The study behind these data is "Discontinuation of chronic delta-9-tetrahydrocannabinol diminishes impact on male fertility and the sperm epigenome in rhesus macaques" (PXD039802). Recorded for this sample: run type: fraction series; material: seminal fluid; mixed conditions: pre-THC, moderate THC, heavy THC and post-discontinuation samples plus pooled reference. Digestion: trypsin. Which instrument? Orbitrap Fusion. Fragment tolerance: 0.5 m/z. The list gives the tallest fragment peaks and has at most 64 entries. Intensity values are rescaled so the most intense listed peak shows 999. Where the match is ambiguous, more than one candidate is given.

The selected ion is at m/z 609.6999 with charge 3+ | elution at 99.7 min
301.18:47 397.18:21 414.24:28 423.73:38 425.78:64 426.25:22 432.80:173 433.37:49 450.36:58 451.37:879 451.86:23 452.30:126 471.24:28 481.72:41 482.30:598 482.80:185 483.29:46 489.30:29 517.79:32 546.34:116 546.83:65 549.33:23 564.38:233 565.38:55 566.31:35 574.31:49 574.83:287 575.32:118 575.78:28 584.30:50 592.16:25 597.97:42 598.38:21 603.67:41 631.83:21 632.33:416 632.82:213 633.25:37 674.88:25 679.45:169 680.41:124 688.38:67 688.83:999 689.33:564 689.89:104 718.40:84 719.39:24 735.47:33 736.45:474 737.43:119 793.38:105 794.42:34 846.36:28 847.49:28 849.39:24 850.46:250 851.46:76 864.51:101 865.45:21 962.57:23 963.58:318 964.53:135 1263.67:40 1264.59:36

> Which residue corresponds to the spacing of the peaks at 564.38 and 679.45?
The spacing of 115.07 matches aspartate (D), whose residue mass is 115.03.

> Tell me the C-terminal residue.
The residue is lysine (K).

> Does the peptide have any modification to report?
Yes; a TMTpro tag on the N-terminus and a TMTpro tag on K11.

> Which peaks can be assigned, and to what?
451.37 y1, 564.38 y2, 679.45 y3, 736.45 y4, 864.51 y5, 432.80 y5^2, 489.30 y6^2, 517.79 y7^2, 574.31 y8^2, 549.33 b2, 793.38 b4, 850.46 b5, 425.78 b5^2, 963.58 b6, 482.30 b6^2, 575.32 b8^2, 1263.67 b9, 632.33 b9^2, 688.83 b10^2, 718.40 y4-H2O, 847.49 y5-NH3, 546.34 b7^2 or y2-H2O, 737.43 y4+i, 794.42 b4+i, 851.46 b5+i, 865.45 y5+i, 964.53 b6+i, 1264.59 b9+i

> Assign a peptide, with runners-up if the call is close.
(+304.21)-IMMLGIQGDLK(+304.21) [99%]

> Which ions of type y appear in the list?
y1, y2, y3, y4, y5, y6, y7 and y8.

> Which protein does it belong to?
Tissue alpha-L-fucosidase (FUCA1, F6Z3H3), residues 525 to 535 (not unique: other genes encoding it, 1).